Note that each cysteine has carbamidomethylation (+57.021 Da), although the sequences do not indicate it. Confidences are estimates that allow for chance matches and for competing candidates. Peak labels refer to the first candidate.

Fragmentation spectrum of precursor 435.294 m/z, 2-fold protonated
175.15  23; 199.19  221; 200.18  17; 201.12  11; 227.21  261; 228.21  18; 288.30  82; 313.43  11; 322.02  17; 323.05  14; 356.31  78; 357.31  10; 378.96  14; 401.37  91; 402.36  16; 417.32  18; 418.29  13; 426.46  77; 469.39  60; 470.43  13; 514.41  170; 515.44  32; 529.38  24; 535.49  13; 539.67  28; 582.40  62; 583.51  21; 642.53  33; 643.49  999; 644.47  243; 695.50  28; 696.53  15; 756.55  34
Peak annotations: 175.15 y1, 288.30 y2, 401.37 y3, 514.41 y4, 643.49 y5, 756.55 y6, 227.21 b2, 356.31 b3, 469.39 b4, 582.40 b5, 695.50 b6, 199.19 a2, 426.46 p-18^2, 357.31 b3+i, 402.36 y3+i, 470.43 b4+i, 515.44 y4+i, 583.51 b5+i, 644.47 y5+i, 696.53 b6+i
Ranked matches: {"LLELLLR": "95%"}
Elemental formula: C41H76N10O10
Share of listed intensity explained: 92%
Backbone bonds with an ion: 6 of 6
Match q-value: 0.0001
Precursor neutral mass: 868.573 Da

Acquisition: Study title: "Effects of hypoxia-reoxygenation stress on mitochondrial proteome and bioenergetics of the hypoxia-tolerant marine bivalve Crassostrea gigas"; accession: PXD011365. Source species: Magallana gigas. Conditions of this sample: material: gill mitochondria; extract: phosphoprotein-enriched mitochondrial proteins. Enzyme used for proteolysis: trypsin. Fragment m/z values are accurate only to about 0.5.